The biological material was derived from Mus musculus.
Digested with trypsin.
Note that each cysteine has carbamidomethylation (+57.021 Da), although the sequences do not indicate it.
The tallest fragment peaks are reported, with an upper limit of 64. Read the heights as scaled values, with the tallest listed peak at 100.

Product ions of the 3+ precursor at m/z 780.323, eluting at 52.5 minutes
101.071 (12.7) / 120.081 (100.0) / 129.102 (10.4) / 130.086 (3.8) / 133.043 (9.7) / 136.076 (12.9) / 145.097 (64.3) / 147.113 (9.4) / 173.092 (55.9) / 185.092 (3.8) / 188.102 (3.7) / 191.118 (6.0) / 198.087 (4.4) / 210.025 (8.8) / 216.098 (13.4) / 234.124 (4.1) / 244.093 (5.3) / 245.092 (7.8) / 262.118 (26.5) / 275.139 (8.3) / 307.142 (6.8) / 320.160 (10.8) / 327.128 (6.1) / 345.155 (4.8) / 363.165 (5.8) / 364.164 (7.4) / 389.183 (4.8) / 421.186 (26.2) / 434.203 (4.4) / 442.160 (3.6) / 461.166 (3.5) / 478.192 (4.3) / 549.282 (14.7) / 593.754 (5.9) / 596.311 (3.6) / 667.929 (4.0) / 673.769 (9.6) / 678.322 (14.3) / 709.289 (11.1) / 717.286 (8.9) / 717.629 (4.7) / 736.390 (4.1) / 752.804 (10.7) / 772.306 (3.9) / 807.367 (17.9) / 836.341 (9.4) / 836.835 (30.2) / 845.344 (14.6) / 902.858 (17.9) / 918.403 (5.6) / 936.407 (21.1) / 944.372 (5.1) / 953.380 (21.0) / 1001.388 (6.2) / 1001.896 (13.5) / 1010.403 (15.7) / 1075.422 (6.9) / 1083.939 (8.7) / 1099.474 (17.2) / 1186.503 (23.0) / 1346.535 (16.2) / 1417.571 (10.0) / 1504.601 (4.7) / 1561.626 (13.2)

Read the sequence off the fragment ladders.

A neutral mass of 2337.947 Da follows from the precursor at m/z 780.323 with charge 3+.

y series, reading in from the C-terminus, initial value water plus a proton (19.018):
y1 147.113: +128.095 = K
y2 307.142: +160.029 = C(+57.02)
y3 364.164: +57.022 = G
y4 421.186: +57.022 = G
y5 549.282: +128.096 = K
y6 678.322: +129.040 = E
y7 807.367: +129.045 = E
y8 936.407: +129.040 = E
y9 1099.474: +163.067 = Y
y10 1186.503: +87.029 = S
y11 1346.535: +160.032 = C(+57.02)
y12 1417.571: +71.036 = A
y13 1504.601: +87.030 = S
y14 1561.626: +57.025 = G
Whole peptide (MH+) minus the last y ion: 777.33 = residues left unassigned

From a start of one proton (1.007), the b ions read from the N-terminal end:
b2 173.092: +172.085 = a gap (could be A + T, in either order)
b3 320.160: +147.068 = F
b4 434.203: +114.043 = N

Across the two ladders, b 434.203 to the complement of y 1561.626: 344.13 = residues left unassigned

Partial sequence: {172.085}FN{344.13}GSACSYEEEKGGCK.

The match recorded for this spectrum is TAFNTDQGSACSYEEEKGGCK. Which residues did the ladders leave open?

172.085 Da is TA, whose residues add up to 172.085.
344.13 Da is TDQ, whose residues add up to 344.133.
Whole peptide: calculated 2337.948 Da, measured 2337.947.

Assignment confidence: 99%
Annotated peaks:
- imm(Q), 101.071
- imm(F), 120.081
- y1-H2O+, 129.102
- y1-NH3+, 130.086
- imm(C(cam)), 133.043
- imm(Y), 136.076
- a2+, 145.097
- y1+, 147.113
- b2+, 173.092
- internal NT-CO, 188.102
- internal NT-H2O, 198.087
- internal NT, 216.098
- internal FN-CO, 234.124
- internal DQ, 244.093
- internal FN, 262.118
- y2+, 307.142
- b3+, 320.160
- internal FNT-H2O, 345.155
- internal FNT, 363.165
- y3+, 364.164
- y4+, 421.186
- b4+, 434.203
- internal FNTD, 478.192
- y5+, 549.282
- y10++, 593.754
- y11++, 673.769
- y6+, 678.322
- y12++, 709.289
- y13++, 752.804
- y14-H2O++, 772.306
- y7+, 807.367
- y15-H2O++, 836.341
- y15-NH3++, 836.835
- y15++, 845.344
- y16++, 902.858
- y8-H2O+, 918.403
- y8+, 936.407
- y17-H2O++, 944.372
- y17++, 953.380
- y18-NH3++, 1001.896
- y18++, 1010.403
- y19-NH3++, 1075.422
- y19++, 1083.939
- y9+, 1099.474
- y10+, 1186.503
- y11+, 1346.535
- y12+, 1417.571
- y13+, 1504.601
- y14+, 1561.626